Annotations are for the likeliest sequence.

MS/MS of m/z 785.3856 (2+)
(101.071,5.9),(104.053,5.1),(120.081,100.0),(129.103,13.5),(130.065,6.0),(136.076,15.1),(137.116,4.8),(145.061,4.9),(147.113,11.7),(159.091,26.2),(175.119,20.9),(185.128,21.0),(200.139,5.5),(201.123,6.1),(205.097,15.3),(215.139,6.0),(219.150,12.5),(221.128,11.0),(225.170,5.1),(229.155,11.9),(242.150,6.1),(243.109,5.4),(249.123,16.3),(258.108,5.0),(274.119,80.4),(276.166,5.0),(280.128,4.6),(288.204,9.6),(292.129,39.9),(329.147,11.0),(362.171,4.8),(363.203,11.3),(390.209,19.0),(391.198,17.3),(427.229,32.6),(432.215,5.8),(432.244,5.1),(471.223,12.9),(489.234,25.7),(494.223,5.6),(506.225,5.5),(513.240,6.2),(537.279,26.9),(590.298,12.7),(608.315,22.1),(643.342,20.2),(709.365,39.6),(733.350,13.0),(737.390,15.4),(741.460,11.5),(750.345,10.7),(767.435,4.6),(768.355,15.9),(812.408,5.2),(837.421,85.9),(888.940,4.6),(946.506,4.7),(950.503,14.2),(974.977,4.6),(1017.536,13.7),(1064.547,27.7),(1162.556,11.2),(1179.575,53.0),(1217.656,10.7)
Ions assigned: 120.081 = imm. F, 837.421 = y7, 274.119 = b2-18, 1179.575 = y10, 292.129 = b2, 709.365 = y6, 1064.547 = y9, 537.279 = y4, 608.315 = y5, 175.119 = y1, 390.209 = y3, 391.198 = b3, 950.503 = y8, 733.350 = b6, 471.223 = internal-DNIQ, 363.203 = a3, 1162.556 = b10-18, 329.147 = internal-VDN, 242.150 = internal-IQ, 101.071 = imm. Q, 506.225 = b4, 276.166 = y2, 145.061 = b1, 362.171 = internal-FVD
Ranked matches:
  (carb)-TFVDNIQTAFNTR	0.99
Molecular formula: C68H104N20O23
Calculated mass: 1568.7583 Da
Precursor error: -1.1 ppm
Backbone bonds with an ion: 12 of 12
Protein's organism: Homo sapiens

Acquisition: The sample analysed here came from Homo sapiens. Recorded for this sample: material: cells; strain: 143B.TK- and its rho0 derivative (mixed); method: SILAC labelling, Q Exactive; silac mix: rho0 cells versus parental 143B.TK- cells. Proteolysis was carried out with trypsin. Fragmentation was done with HCD.